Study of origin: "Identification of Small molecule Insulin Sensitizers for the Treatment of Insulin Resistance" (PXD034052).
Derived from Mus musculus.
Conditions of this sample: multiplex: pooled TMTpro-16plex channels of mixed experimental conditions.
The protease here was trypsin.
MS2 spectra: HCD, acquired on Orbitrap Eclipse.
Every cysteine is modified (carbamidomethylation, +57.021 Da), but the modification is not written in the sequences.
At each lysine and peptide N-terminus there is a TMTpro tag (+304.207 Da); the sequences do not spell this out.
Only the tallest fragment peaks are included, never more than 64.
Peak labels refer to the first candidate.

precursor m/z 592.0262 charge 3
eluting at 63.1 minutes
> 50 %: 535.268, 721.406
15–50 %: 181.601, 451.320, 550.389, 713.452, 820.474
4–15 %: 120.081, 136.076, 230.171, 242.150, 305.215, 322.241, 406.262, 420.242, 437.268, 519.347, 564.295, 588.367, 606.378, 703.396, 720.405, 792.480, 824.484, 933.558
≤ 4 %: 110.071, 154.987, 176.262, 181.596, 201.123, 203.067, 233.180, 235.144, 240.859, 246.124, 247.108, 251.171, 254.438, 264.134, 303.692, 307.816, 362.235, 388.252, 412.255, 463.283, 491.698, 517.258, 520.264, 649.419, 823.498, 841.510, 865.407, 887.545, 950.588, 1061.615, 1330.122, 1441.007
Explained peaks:
* 451.320 = y1 +K
* 550.389 = y2 +V
* 713.452 = y3 +Y
* 841.510 = y4 +Q
* 406.262 = b1 +T
* 519.347 = b2 +L
* 606.378 = b3 +S
* 721.406 = b4 +D
* 820.474 = b5 +V
* 933.558 = b6 +L
* 1061.615 = b7 +Q
* 823.498 = y4-H2O
* 824.484 = y4-NH3
* 588.367 = b3-H2O
* 703.396 = b4-H2O
* 792.480 = a5
* 201.123 = LS internal
* 203.067 = SD internal
* 242.150 = LQ internal
* 136.076 = Imm-Y
* 305.215 = tag ion
Proposed sequence: TLSDVLQYVK
ID confidence: 99%
Modifications: only the fixed ones
Formula: C69[13C]14H138N14[15N]4O23
Theoretical neutral mass: 1773.0533 Da
Precursor mass error: +1.9 ppm
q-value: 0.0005